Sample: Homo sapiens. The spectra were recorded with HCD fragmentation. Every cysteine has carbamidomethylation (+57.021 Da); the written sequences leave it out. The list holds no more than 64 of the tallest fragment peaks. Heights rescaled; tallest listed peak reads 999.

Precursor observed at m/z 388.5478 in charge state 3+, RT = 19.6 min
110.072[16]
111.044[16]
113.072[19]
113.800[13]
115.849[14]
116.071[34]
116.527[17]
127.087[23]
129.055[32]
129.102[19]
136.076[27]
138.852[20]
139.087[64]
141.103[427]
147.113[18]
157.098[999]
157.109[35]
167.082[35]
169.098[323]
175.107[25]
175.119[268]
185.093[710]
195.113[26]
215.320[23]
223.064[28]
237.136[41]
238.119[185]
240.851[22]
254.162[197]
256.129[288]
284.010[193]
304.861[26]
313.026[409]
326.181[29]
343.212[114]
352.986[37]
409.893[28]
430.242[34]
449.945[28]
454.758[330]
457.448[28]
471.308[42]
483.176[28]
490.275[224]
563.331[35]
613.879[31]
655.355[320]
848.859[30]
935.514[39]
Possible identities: {"SPAPRPQSPAR": "secure, 99%"}
PTMs: none | Monoisotopic mass: 1162.6207 Da | Error: +0.7 ppm | Share of listed intensity explained: 76% | Backbone bonds with an ion: 6 of 10 | Protein: Mediator of RNA polymerase II transcription subunit 9 (MED9, Q9NWA0) | Position in protein: 46-56 | Protein's organism: Homo sapiens | Neutral mass: 1162.622 Da | Residues whose order the peaks leave open: S1-P2, P4-R5, P6-Q7, P9-A10
Ion assignments: 141.103 [int(PA-CO)], 157.098 [a2], 157.109 [y1-H2O], 167.082 [b2-H2O], 169.098 [int(PA)], 175.119 [y1], 185.093 [b2], 238.119 [b3-H2O], 254.162 [int(PR)], 256.129 [b3], 326.181 [y3-NH3], 343.212 [y3], 430.242 [y4], 454.758 [y8^2], 490.275 [y9^2], 655.355 [y6]